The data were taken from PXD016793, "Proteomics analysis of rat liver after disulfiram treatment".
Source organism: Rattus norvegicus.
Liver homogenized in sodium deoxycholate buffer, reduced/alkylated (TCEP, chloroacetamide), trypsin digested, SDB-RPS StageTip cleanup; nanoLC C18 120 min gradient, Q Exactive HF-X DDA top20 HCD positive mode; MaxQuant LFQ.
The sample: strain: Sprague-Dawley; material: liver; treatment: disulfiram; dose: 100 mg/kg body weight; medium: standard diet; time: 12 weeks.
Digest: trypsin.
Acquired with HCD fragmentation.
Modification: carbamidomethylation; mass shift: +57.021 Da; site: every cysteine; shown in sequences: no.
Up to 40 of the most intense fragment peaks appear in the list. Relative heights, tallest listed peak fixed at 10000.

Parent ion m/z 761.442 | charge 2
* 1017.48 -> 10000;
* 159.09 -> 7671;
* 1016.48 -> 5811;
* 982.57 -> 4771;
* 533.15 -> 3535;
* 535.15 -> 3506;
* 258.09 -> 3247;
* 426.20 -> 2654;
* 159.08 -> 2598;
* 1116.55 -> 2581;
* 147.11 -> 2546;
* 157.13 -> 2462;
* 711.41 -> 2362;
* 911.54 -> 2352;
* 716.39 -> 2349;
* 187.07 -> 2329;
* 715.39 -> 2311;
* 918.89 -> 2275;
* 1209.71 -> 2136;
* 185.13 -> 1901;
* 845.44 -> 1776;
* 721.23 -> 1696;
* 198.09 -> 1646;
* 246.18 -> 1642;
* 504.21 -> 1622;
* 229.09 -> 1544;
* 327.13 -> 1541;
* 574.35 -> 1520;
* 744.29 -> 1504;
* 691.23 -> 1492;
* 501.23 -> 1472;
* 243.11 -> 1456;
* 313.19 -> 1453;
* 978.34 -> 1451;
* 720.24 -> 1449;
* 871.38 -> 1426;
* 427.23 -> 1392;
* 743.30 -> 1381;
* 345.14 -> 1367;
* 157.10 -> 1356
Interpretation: AIQNLASIHSLQVK
Confidence: confident, 99%
Molecular formula: C67H116N20O20 | Theoretical neutral mass: 1520.8675 Da | Share of listed intensity explained: 25% | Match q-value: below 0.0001 | Measured neutral mass: 1520.869 Da | Stretches of unproven order: A1-I2, S7-I8, S10-Q12
Interpreted peaks: {"y1": 147.11, "a2": 157.13, "b2": 185.13, "y2": 246.18, "b3": 313.19, "b4": 427.23, "y5": 574.35, "y6": 711.41, "y8": 911.54, "y9": 982.57, "y11": 1209.71}